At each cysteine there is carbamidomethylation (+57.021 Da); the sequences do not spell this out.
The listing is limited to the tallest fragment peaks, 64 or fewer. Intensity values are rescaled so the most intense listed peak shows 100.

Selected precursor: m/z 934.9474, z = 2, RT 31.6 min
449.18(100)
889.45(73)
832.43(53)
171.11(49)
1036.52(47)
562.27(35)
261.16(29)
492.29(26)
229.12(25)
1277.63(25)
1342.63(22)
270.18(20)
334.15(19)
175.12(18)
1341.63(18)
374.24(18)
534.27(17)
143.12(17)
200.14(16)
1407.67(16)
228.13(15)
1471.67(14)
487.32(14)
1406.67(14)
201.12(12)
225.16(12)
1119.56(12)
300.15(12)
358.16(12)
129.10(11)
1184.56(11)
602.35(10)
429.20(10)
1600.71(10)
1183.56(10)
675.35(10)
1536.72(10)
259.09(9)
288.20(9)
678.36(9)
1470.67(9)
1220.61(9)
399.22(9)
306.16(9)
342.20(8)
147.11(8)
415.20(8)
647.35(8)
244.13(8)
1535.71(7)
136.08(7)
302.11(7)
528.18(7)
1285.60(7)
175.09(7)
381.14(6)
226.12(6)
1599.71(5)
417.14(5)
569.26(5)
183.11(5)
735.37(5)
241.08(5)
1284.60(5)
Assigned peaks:
- 175.12: y1 +R
- 288.20: y2 +L
- 492.29: y4 +GF
- 678.36: y6 +GE
- 735.37: y7 +G
- 832.43: y8 +P
- 889.45: y9 +G
- 1036.52: y10 +F
- 1183.56: y11 +M[Oxidation]
- 1284.60: y12 +T
- 1341.63: y13 +G
- 1470.67: y14 +E
- 1599.71: y15 +E
- 171.11: b2 +VA
- 270.18: b3 +V
- 399.22: b4 +E
- 1119.56: y11-CH4SO
- 1220.61: y12-CH4SO
- 1277.63: y13-CH4SO
- 1406.67: y14-CH4SO
- 1535.71: y15-CH4SO
- 1184.56: b13-CH4SO
- 143.12: a2
- 300.15: internal-AVE
- 358.16: internal-VEE
- 429.20: internal-AVEE
- 449.18: internal-M[Oxidation]FGP
- 1285.60: y12+i
- 1342.63: y13+i
- 1407.67: y14-CH4SO+i
- 1471.67: y14+i
- 1536.72: y15-CH4SO+i
- 1600.71: y15+i
Top hit: VAVEEGTM[Oxidation]FGPGGEGFLR (0.99)
PTMs: oxidation on M8 | Precursor error: +1.5 ppm | Cleavages seen: 14 of 17 | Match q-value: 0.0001 | Protein's organism: Coprothermobacter proteolyticus | Residues the ladder does not order: V1-A2, G13-E14, G15-F16

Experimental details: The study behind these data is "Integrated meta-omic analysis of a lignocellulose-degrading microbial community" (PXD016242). Experimental condition: organism: SEM1b microbial consortium (Ruminiclostridium thermocellum, Coprothermobacter proteolyticus, Methanothermobacter thermautotrophicus and others); material: cells from culture; medium: spruce cellulose medium; time: 13 h. enzyme=trypsin. Mass spectrometer: Q Exactive. Fragmentation method: HCD.